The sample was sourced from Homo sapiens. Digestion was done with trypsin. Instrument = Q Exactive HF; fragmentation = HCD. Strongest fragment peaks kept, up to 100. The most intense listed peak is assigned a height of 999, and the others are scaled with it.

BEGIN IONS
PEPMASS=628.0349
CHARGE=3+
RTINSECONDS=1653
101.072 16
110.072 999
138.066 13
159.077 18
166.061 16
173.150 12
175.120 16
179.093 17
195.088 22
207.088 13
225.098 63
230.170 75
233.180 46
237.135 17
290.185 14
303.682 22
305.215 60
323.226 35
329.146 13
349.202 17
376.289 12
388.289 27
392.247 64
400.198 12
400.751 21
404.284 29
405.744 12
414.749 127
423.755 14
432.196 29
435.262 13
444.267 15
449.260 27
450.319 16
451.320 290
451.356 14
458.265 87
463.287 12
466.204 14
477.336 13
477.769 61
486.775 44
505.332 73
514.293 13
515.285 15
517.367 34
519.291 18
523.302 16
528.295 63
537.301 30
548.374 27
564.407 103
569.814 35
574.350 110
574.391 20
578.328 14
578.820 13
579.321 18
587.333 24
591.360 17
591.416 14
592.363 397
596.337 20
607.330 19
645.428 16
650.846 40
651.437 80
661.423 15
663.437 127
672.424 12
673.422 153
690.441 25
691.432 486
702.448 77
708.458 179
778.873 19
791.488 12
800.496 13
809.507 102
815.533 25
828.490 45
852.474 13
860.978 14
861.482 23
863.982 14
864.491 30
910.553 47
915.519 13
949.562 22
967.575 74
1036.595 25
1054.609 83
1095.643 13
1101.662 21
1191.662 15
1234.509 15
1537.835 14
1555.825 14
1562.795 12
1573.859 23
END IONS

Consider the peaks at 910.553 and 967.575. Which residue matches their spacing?
Taking the difference yields 57.022, in agreement with glycine (G), residue mass 57.021.

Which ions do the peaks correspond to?
y1+ +K(tmtpro) 451.32; y2+ +L 564.41; y3+ +S 651.44; y4+ +G 708.46; y5+ +T 809.51; y6+ +T 910.55; y7+ +G 967.58; y8+ +S 1054.61; y9+ +H 1191.66; y9++ 596.34; b1+ +(tmtpro)-S 392.25; b2+ +L 505.33; b3+ +S 592.36; b4+ +V 691.43; b5+ +H 828.49; b5++ 414.75; b6+ +S 915.52; b6++ 458.27; b7++ +G 486.78; b8++ +T 537.30; y4-H2O+ 690.44; y5-H2O+ 791.49; y7-H2O+ 949.56; y8-H2O+ 1036.60; y8-NH3++ 519.29; y9-H2O++ 587.33; b3-H2O+ 574.35; b4-H2O+ 673.42; b5-H2O++ 405.74; b6-H2O++ 449.26; b7-H2O++ 477.77; b8-H2O++ 528.30; b9-H2O++ 578.82; b10-H2O++ 607.33; b11-H2O++ 650.85; a2+ 477.34; a4+ 663.44; a5+ 800.50; GT internal 159.08; HS-H2O internal 207.09; HS internal 225.10; VH internal 237.14; imm. H 110.07; intact tag 305.22

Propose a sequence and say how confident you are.
- (tmtpro)-SLSVHSGTTGSLK(tmtpro) (0.99)